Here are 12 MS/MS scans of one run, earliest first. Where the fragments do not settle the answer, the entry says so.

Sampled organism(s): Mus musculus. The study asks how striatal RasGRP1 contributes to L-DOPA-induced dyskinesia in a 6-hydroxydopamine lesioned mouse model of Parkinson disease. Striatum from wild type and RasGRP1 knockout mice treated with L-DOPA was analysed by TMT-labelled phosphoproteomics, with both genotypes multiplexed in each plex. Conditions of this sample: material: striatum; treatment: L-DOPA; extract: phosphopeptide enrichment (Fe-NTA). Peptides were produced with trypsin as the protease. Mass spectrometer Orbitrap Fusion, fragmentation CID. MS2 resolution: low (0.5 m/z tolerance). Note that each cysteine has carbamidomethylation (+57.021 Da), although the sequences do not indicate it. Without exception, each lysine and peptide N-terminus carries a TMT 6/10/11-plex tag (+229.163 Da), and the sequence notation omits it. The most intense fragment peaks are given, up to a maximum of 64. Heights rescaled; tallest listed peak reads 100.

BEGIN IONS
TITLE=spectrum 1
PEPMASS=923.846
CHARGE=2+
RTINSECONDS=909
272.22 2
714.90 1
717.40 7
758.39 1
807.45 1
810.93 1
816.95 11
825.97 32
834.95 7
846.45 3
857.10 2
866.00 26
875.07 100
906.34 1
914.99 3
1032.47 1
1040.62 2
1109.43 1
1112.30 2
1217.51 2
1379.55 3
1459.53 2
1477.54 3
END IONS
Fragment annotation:
- y2 +PR, 272.22
- b4, 717.40
- y9-H3PO4, 1032.47
- y9-H2O, 1112.30
- b8-H3PO4, 1109.43
- b11-H3PO4, 1477.54
- parent-H3PO4++, 875.07
- parent-H2O++, 914.99
Rank 1: NEEDEGHS[Phospho]NSS[Phospho]PR (low) or NEEDEGHSNS[Phospho]S[Phospho]PR (very low) or NEEDEGHS[Phospho]NS[Phospho]SPR (very low)
The doubt is over which residue is modified.

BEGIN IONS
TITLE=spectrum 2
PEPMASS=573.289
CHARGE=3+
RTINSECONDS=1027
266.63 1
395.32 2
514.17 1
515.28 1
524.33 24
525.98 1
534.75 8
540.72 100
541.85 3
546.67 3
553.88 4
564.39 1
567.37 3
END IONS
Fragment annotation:
- y4++, 395.32
- y7++ +TSE, 553.88
- parent-H3PO4+++, 540.72
- parent-H2O+++, 567.37
Rank 1: SQS[Phospho]TSEQEKR (low) or S[Phospho]QSTSEQEKR (low)
The doubt is over which residue is modified.

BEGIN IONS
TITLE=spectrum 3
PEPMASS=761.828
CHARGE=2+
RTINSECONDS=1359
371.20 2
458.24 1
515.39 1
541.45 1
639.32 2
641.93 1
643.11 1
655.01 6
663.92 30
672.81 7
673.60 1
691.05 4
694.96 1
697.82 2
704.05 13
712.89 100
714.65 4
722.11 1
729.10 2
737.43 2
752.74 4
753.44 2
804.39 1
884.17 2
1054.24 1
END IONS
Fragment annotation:
- b5, 884.17
- parent-H3PO4++, 712.89
- parent-H2O++, 752.74
Rank 1: ESS[Phospho]RDTS[Phospho]PVR (very low) or ES[Phospho]SRDTS[Phospho]PVR (very low) or ESS[Phospho]RDT[Phospho]SPVR (very low) or ES[Phospho]SRDT[Phospho]SPVR (very low)
The doubt is over which residue is modified.

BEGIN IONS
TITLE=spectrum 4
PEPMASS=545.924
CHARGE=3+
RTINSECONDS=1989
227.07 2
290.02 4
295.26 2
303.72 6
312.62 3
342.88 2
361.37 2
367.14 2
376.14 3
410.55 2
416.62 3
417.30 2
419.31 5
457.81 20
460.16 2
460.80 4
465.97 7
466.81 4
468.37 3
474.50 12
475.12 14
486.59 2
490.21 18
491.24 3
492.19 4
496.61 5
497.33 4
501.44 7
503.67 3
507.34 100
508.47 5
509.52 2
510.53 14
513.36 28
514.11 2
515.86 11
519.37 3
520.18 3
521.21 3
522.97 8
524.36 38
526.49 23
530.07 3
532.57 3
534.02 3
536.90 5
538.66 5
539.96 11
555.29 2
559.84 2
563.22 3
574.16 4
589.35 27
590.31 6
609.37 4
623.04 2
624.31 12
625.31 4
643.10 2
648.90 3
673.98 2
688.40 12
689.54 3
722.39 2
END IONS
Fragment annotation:
- y3 +EDR, 419.31
- y4 +A, 490.21
- y5 +V, 589.35
- y6 +V, 688.40
- y8++ +PE, 457.81
- b2 +HT, 468.37
- b3 +S, 555.29
- b7++, 524.36
- b4-H3PO4, 624.31
- b6++ or b7-H3PO4++, 475.12
- parent-H3PO4+++, 513.36
- parent-H2O+++, 539.96
- y4 isotope, 491.24
- y5 isotope, 590.31
- b4-H3PO4 isotope, 625.31
- y6 isotope, 689.54
Rank 1: HTSS[Phospho]PEVVAEDR (fairly high) or HTS[Phospho]SPEVVAEDR (very low)
The doubt is over which residue is modified.

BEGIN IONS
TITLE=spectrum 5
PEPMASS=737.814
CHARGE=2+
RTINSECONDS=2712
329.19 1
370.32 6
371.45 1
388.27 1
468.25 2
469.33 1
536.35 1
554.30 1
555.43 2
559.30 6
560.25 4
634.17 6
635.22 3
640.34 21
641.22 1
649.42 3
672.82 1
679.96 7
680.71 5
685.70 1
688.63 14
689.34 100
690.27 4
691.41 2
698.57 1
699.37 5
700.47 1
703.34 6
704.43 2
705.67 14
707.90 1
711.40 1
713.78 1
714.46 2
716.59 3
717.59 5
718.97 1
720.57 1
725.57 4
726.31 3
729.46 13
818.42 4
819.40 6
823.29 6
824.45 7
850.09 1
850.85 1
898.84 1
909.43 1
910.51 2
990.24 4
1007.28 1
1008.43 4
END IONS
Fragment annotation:
- y5, 559.30
- y6 +S[Phospho], 726.31
- y7 +P, 823.29
- b2 +AS[Phospho], 468.25
- y9-H3PO4, 909.43
- b2-H3PO4, 370.32
- b4-H3PO4, 554.30
- b4-H2O, 634.17
- b6-H3PO4, 818.42
- parent-H3PO4++, 688.63
- b2-H3PO4 isotope, 371.45
- b4-H2O isotope, 635.22
Rank 1: AS[Phospho]PSPS[Phospho]PSEAR (fairly high)

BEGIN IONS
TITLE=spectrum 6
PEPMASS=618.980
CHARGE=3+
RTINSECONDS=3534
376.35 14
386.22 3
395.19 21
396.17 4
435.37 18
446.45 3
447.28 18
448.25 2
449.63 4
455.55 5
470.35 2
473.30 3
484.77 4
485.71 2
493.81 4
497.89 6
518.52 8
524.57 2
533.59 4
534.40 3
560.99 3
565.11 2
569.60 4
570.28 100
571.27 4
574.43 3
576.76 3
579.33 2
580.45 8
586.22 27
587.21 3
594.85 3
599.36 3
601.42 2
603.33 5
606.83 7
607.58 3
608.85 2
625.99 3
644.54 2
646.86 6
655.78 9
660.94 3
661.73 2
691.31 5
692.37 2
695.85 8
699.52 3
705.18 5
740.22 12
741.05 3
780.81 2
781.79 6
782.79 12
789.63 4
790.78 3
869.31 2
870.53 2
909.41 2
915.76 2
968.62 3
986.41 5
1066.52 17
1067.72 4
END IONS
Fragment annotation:
- y1 +K, 376.35
- y2 +A, 447.28
- y3 +A, 518.52
- y6 +PSS, 789.63
- y6++, 395.19
- b5, 699.52
- b8 +S[Phospho]EA, 1066.52
- b8-H3PO4, 968.62
- b12-H3PO4++, 655.78
- b13++ or y13-H2O++, 740.22
- y2 isotope, 448.25
Rank 1: ETPAAS[Phospho]EAPSSAAK (medium) or ET[Phospho]PAASEAPSSAAK (very low)
The doubt is over which residue is modified.

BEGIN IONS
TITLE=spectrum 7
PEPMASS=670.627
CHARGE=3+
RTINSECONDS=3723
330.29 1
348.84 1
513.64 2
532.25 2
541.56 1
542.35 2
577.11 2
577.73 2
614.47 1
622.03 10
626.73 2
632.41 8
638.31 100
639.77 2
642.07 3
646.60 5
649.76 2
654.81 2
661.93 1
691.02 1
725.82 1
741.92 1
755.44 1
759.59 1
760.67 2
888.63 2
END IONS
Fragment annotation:
- y9++, 513.64
- b9-H3PO4++, 577.11
- b10-H3PO4++, 642.07
- parent-H3PO4+++, 638.31
Rank 1: AEDS[Phospho]SEGHEEEVLGGR (low) or AEDSS[Phospho]EGHEEEVLGGR (very low)
The doubt is over which residue is modified.

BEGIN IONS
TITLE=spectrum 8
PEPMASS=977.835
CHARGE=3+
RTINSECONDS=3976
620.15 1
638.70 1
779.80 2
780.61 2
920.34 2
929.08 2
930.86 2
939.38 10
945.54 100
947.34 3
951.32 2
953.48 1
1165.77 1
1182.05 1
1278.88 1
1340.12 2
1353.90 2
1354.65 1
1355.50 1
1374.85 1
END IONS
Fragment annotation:
- b11++, 779.80
- parent-H3PO4+++, 945.54
Rank 1: IETQTQEEVRDS[Phospho]KENTEK (very low) or IETQTQEEVRDSKENT[Phospho]EK (very low)
The doubt is over which residue is modified.

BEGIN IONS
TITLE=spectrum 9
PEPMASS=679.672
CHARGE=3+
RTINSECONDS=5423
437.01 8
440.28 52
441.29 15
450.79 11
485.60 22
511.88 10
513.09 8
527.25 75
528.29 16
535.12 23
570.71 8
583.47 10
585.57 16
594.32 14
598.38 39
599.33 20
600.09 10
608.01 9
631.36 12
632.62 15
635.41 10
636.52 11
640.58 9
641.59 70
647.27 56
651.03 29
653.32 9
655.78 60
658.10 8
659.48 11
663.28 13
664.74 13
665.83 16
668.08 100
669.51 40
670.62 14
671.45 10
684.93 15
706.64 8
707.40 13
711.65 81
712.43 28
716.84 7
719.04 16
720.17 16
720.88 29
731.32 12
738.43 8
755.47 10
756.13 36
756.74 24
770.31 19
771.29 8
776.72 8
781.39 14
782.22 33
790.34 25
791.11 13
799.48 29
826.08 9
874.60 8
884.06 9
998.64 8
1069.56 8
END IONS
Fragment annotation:
- y4, 440.28
- y5 +S, 527.25
- y6 +A, 598.38
- y7 +A, 669.51
- y8 +T, 770.31
- b11++, 684.93
- b13++ +AA, 756.13
- b10-H3PO4++, 585.57
- b12-H2O++, 711.65
- b16-H2O++, 874.60
- parent-H3PO4+++, 647.27
- y4 isotope, 441.29
- y5 isotope, 528.29
- y6 isotope, 599.33
- y7 isotope, 670.62
- y8 isotope, 771.29
Rank 1: SVS[Phospho]PPGYAAQTAASPAPR (low) or SVSPPGY[Phospho]AAQTAASPAPR (very low) or S[Phospho]VSPPGYAAQTAASPAPR (very low)
The doubt is over which residue is modified.

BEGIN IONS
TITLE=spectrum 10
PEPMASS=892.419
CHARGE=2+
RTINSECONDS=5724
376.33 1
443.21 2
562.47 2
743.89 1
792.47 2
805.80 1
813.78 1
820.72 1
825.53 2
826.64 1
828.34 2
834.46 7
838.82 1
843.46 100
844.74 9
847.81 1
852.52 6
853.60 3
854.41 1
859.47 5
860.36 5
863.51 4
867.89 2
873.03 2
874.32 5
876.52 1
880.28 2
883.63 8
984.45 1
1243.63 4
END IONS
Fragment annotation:
- y1 +K, 376.33
- y9, 1243.63
- b3-H3PO4, 443.21
- b6-H3PO4, 792.47
- parent-H3PO4++, 843.46
- parent-H2O++, 883.63
Rank 1: S[Phospho]GSGYEGSTSWK (very low) or SGS[Phospho]GYEGSTSWK (very low) or SGSGYEGS[Phospho]TSWK (very low) or SGSGYEGSTS[Phospho]WK (very low)
The doubt is over which residue is modified.

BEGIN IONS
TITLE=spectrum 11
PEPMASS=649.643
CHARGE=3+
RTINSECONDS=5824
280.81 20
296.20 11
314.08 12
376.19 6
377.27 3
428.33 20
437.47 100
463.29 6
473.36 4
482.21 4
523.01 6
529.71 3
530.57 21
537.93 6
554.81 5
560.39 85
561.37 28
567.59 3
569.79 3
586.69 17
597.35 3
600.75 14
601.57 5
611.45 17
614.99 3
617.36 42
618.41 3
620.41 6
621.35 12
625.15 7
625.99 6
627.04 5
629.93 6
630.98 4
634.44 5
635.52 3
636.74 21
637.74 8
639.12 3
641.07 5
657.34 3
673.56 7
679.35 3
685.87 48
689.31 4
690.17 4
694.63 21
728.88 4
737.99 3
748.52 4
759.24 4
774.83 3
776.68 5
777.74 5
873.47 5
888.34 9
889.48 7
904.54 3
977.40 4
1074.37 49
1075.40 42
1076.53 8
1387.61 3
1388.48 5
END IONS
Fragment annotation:
- y1 +K, 376.19
- y2 +S, 463.29
- y3 +P, 560.39
- y3++, 280.81
- y4 +E, 689.31
- y6 +PS, 873.47
- y6++, 437.47
- y7++ +W, 530.57
- b5, 759.24
- b6 +E, 888.34
- b7 +W, 1074.37
- b8++ +P, 586.69
- b10 +SE, 1387.61
- b10++, 694.63
- y6-H2O++, 428.33
- parent-H3PO4+++, 617.36
- y3 isotope, 561.37
- b7 isotope, 1075.40
Rank 1: TSS[Phospho]SSEWPSEPSK (very low) or TS[Phospho]SSSEWPSEPSK (very low) or TSSS[Phospho]SEWPSEPSK (very low) or TSSSS[Phospho]EWPSEPSK (very low)
The doubt is over which residue is modified.

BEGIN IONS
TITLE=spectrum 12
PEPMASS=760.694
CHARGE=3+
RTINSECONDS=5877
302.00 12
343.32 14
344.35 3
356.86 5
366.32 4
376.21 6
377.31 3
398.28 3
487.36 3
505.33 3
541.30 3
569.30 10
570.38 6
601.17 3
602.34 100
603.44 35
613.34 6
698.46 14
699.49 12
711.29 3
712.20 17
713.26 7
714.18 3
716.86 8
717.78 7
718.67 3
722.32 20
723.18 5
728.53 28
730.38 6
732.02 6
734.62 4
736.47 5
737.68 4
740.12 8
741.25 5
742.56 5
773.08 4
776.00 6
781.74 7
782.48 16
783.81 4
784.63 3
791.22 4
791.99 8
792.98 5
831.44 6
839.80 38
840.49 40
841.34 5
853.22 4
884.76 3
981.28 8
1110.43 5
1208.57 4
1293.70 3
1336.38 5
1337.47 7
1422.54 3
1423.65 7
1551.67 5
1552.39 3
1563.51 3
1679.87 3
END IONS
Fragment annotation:
- y1 +K, 376.21
- y2 +E, 505.33
- y3 +P, 602.34
- y3++, 302.00
- y4 +Q, 730.38
- y11++, 791.99
- b1 +L, 343.32
- b3 +PE, 569.30
- b4 +E, 698.46
- b10, 1422.54
- b10++, 712.20
- b11++ +Q, 776.00
- b12++ +Q, 839.80
- y2-H2O, 487.36
- a3, 541.30
- parent-H3PO4+++, 728.53
- y3 isotope, 603.44
Rank 1: LPEEPSS[Phospho]EDEQQPEK (low) or LPEEPS[Phospho]SEDEQQPEK (low)
The doubt is over which residue is modified.